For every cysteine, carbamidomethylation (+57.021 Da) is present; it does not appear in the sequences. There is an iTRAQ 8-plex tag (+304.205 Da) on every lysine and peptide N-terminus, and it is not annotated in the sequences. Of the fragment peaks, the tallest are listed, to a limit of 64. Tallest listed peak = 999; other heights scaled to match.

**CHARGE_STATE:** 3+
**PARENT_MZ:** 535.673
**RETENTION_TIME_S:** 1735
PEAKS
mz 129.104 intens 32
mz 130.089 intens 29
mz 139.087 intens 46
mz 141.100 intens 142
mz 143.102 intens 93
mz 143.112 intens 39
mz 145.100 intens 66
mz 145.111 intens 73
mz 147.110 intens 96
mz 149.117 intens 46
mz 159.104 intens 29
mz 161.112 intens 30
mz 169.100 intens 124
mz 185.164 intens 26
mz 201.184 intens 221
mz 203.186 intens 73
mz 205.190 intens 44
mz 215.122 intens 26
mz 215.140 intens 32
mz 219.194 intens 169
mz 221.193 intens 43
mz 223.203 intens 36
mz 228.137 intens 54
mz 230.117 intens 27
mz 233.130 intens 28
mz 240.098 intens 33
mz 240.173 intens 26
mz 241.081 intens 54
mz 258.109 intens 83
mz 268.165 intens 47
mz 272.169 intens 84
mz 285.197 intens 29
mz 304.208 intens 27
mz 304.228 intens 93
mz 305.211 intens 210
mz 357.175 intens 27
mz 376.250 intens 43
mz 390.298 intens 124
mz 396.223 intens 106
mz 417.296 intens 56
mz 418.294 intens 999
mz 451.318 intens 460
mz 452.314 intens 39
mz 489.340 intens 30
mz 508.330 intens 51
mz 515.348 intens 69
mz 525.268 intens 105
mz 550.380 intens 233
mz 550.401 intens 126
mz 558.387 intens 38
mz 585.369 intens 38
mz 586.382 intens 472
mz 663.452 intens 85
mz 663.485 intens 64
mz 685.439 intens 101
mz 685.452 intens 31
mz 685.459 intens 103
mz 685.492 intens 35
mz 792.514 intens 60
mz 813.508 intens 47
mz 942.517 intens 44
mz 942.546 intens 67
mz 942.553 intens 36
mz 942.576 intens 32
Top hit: IPAVQELVK
Probability: 0.99
Modifications: only the fixed ones | Backbone bonds with an ion: 8 of 8 | Precursor neutral mass: 1603.997 Da | Residues the ladder does not order: none
Identified fragments: 240.098 -> int. QE-H2O, 258.109 -> int. QE, 268.165 -> int. PAV, 305.211 -> whole tag, 357.175 -> int. VQE, 390.298 -> a1, 396.223 -> int. PAVQ, 418.294 -> b1, 451.318 -> y1, 515.348 -> b2, 525.268 -> int. PAVQE, 550.380 -> y2, 558.387 -> a3, 585.369 -> y8-H2O++, 586.382 -> b3, 685.452 -> b4, 792.514 -> y4, 813.508 -> b5, 942.553 -> b6

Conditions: Organism(s): Arachis hypogaea. Sample details: run type: fraction series; material: shell; extract: high-pH reversed-phase peptide fraction; itraq channels: mixed treatment conditions. The peptides result from digestion with trypsin. Mass spectrometer used: TripleTOF 5600.